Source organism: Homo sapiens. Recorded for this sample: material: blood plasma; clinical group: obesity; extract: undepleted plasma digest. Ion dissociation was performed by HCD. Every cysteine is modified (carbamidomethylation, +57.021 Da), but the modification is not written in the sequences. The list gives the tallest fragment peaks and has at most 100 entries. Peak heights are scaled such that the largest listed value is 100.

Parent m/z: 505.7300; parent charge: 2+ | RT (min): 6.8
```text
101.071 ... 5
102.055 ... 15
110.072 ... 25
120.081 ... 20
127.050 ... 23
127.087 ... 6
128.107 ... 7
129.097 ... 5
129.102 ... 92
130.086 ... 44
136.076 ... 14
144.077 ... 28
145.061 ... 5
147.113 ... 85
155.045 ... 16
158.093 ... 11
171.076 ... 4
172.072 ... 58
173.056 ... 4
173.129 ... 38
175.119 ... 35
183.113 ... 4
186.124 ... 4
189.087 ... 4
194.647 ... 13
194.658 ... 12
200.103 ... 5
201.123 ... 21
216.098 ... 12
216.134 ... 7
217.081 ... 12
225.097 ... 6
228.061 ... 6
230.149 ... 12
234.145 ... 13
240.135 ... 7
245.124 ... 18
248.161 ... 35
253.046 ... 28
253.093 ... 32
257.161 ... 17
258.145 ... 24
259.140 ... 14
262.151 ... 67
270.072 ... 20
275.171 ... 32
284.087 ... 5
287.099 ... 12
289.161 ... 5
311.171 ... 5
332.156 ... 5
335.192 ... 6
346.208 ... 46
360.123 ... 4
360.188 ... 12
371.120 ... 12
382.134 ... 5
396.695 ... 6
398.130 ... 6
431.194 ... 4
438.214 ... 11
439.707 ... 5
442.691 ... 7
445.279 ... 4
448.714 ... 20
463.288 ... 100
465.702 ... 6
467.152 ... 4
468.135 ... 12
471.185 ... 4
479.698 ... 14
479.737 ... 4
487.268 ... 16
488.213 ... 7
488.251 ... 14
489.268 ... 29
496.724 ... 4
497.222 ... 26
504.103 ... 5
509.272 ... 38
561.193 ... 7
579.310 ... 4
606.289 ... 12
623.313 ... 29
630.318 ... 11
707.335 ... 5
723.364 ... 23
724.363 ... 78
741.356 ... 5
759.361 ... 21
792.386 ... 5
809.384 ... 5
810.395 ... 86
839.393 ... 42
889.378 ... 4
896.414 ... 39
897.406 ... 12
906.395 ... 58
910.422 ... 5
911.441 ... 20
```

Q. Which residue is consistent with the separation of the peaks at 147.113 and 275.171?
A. Observed 128.058, residue mass 128.059, matched to glutamine (Q).

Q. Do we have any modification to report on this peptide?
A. Yes, the peptide has deamidation on N3.

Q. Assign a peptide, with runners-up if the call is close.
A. NGN(+0.98)TNYAQK, very high, 98%

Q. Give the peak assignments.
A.
y1: 147.113
y2: 275.171
y3: 346.208
y4: 509.272
y5: 623.313
y6: 724.363
y7: 839.393
y8: 896.414
y8^2: 448.714
b2: 172.072
b3: 287.099
y1-H2O: 129.102
y1-NH3: 130.086
y2-H2O: 257.161
y2-NH3: 258.145
y5-NH3: 606.289
y6-NH3: 707.335
y8-H2O^2: 439.707
b2-NH3: 155.045
b3-NH3: 270.072
b4-NH3: 371.120
a2: 144.077
precursor-H2O^2: 496.724
precursor-NH3^2: 497.222
imm. Q: 101.071
imm. Y: 136.076

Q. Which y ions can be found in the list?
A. y1, y2, y3, y4, y5, y6, y7 and y8.